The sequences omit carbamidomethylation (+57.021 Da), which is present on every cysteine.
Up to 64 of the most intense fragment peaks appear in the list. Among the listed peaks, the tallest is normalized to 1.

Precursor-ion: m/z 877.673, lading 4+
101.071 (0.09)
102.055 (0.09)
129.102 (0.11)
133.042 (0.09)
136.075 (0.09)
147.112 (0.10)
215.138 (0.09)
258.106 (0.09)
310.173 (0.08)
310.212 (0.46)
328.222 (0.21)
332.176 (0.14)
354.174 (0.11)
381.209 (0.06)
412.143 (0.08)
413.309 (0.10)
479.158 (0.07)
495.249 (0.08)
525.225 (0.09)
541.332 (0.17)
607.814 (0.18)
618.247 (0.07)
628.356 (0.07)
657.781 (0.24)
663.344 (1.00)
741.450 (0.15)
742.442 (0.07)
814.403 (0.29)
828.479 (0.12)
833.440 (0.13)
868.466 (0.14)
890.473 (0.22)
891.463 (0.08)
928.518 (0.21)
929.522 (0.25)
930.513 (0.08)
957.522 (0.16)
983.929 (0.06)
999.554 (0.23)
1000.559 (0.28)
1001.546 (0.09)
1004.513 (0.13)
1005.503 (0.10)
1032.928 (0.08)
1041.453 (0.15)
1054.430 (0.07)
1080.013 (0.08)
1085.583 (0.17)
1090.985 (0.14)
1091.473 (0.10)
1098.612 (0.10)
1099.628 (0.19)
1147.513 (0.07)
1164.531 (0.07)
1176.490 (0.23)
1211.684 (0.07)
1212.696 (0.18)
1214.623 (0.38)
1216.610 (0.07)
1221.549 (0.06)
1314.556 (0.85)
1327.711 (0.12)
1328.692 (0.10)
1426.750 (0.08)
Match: KGELLSLSEQELVDCDKVDQGCNGGLPANAYK
ID confidence: very high
Chemical formula: C147H239N41O54S2; Theoretical neutral mass: 3506.6657 Da; Intensity explained: 51%; Backbone bonds with an ion: 21 of 31; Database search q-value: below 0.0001; Protein match: Cathepsin L-like (LOC116308980, A0A6P8JGH4); Residues the ladder does not order: K1-L5, C15-D19, G25-L26, P27-A28
Ion assignments:
101.07,imm. Q
102.06,imm. E
129.10,y(1)-H2O
133.04,imm. C(cam)
136.08,imm. Y
147.11,y(1)
258.11,internal EQ
310.17,y(2)
332.18,y(6)++
354.17,internal PANA
381.21,y(3)
495.25,y(4)
541.33,b(5)
607.81,b(11)++
628.36,b(6)
663.34,y(6)
741.45,b(7)
828.48,b(8)
833.44,y(8)
890.47,y(9)
929.52,a(9)
957.52,b(9)
983.93,y(18)++
1004.51,y(10)
1032.93,y(19)-NH3++
1041.45,y(19)++
1080.01,b(19)++
1085.58,b(10)
1090.99,y(20)++
1147.51,y(21)++
1164.53,y(11)
1214.62,b(11)
1221.55,y(12)
1327.71,b(12)

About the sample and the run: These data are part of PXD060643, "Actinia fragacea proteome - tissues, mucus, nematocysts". Sample source (organism): Actinia fragacea. Sample details: material: nematocysts; extract: SDT buffer protein extract, trypsin digest. Digestion: trypsin. MS instrument: Q Exactive HF.